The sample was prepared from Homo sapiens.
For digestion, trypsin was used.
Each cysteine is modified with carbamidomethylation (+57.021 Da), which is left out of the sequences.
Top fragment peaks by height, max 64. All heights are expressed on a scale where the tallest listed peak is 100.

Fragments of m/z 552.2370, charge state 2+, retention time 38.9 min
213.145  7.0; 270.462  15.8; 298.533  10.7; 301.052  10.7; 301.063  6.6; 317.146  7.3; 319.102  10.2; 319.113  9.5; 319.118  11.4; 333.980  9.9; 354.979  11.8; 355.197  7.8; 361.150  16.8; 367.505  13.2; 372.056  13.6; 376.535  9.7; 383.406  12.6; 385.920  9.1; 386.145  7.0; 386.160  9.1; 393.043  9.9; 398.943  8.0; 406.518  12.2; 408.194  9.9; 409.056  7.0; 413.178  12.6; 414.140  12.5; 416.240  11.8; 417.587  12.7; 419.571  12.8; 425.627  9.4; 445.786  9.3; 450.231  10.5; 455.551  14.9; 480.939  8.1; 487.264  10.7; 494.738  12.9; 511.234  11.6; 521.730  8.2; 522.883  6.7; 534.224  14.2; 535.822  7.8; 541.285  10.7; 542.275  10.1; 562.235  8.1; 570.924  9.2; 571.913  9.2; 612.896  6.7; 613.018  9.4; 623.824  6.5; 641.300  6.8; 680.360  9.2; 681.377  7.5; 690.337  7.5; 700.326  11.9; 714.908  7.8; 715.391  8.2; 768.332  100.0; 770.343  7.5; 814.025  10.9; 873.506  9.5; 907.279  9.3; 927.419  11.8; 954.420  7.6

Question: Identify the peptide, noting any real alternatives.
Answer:
1) Y[+79.9663]GIKPEWM - 98%

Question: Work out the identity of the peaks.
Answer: b6 at 768.332 | b3 at 414.140 | y4 at 562.235 | int(KPE) at 355.197 | b7 at 954.420 | y5 at 690.337 | a3 at 386.145 | b2 at 301.063

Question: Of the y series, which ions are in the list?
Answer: y4 and y5.

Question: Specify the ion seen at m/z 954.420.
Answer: That peak, m/z 954.420, is b7: the first 7 residues (YGIKPEW), charge 1+.

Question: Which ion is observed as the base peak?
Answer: You are looking at b6 at m/z 768.332, which corresponds to the first 6 residues (YGIKPE), charge 1+.